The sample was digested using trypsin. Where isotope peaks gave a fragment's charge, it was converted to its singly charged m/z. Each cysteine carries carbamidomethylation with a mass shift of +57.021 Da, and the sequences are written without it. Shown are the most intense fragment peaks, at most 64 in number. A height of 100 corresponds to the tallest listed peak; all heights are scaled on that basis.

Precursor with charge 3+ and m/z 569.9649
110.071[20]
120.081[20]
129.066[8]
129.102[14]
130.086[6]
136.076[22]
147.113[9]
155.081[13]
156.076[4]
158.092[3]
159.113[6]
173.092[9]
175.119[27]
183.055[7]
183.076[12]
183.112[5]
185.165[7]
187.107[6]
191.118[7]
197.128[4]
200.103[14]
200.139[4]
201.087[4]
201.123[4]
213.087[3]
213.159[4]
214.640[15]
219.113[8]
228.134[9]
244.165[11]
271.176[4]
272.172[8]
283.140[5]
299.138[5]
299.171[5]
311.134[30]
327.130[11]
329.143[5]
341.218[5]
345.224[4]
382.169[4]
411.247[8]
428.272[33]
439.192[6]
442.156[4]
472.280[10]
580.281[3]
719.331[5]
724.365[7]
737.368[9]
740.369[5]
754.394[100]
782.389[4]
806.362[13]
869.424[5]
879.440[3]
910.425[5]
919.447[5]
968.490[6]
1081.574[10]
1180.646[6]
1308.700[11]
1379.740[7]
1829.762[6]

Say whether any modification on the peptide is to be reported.
Negative.

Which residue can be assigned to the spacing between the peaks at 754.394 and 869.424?
The interval measures 115.030 and matches aspartate (D), residue mass 115.027.

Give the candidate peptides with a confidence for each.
{"EAQAGAVIVDPNDPRR": "high, 99%"}

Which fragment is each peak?
internal AG at 129.07, y1-NH3 at 158.09, a2 at 173.09, y1 at 175.12, b2-H2O at 183.08, internal VI-CO at 185.17, internal AQ at 200.10, b2 at 201.09, internal DP at 213.09, internal VI at 213.16, y3^2+ at 214.64, internal GAV at 228.13, internal AGAV at 299.17, b3-H2O at 311.13, internal DPN at 327.13, b3 at 329.14, internal GAVI at 341.22, b4-H2O at 382.17, y3-NH3 at 411.25, y3 at 428.27, b5-H2O at 439.19, internal DPND at 442.16, internal PNDPR at 580.28, y6-NH3 at 737.37, y6 at 754.39, y7 at 869.42, y8 at 968.49, y9 at 1081.57, y10 at 1180.65, y12 at 1308.70, y13 at 1379.74

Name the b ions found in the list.
b2 and b3.

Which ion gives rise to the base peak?
The ion at m/z 754.394 is y6, corresponding to the last 6 residues (PNDPRR), charge 1+.